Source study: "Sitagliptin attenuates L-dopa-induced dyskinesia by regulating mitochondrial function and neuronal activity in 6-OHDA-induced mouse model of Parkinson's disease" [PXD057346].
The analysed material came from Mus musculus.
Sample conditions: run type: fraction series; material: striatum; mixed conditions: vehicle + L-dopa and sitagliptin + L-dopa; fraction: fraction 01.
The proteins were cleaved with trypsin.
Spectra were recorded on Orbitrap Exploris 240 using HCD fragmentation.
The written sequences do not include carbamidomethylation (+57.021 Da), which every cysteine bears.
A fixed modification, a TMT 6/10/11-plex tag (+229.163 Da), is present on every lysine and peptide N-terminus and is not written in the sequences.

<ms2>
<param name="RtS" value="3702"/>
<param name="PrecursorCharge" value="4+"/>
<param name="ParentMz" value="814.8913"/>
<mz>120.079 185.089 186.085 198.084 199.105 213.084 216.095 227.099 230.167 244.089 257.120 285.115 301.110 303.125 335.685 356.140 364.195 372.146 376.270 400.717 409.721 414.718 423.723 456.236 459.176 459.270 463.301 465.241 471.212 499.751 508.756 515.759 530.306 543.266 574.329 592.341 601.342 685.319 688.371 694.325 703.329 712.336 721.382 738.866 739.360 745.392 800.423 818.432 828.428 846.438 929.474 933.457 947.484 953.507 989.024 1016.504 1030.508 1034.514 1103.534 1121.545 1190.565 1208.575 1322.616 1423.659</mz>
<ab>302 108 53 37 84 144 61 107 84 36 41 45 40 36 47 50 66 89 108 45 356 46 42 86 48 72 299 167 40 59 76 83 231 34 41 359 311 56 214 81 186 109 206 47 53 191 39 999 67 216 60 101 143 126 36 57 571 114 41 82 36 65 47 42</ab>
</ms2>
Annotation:
y1: 376.270
y2: 463.301
y3: 592.341
y4: 721.382
y5: 818.432
y5++: 409.721
y6: 933.457
y7: 1030.508
y7++: 515.759
b3: 459.270
b4: 530.306
b5: 601.342
b6: 688.371
b7: 745.392
b8: 846.438
b9: 947.484
b10: 1034.514
b11: 1121.545
b12: 1208.575
b13: 1322.616
b14: 1423.659
y3-H2O: 574.329
y5-H2O: 800.423
y5-H2O++: 400.717
b8-H2O: 828.428
b9-H2O: 929.474
b10-H2O: 1016.504
b11-H2O: 1103.534
b12-H2O: 1190.565
int PD-CO: 185.089
int GQ: 186.085
int NT-H2O: 198.084
int PE-CO: 199.105
int PD: 213.084
int NT: 216.095
int PE: 227.099
int QD: 244.089
int AGQ: 257.120
int SNT-H2O: 285.115
int GQD: 301.110
int SNT: 303.125
int PEE: 356.140
int AGQD: 372.146
imm(F): 120.079
cleaved tag: 230.167
Top candidate: ASAAASGTTSSSNTVVAGQDSFPDPEESK, very high, 99%
Modified residues: only the fixed ones
Chemical formula: C130[13C]8H220N34[15N]2O54
Monoisotopic mass: 3255.5785 Da
Precursor error: -13.0 ppm
Intensity explained: 82%
Bonds covered: 19 of 28
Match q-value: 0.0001
Species: Mus musculus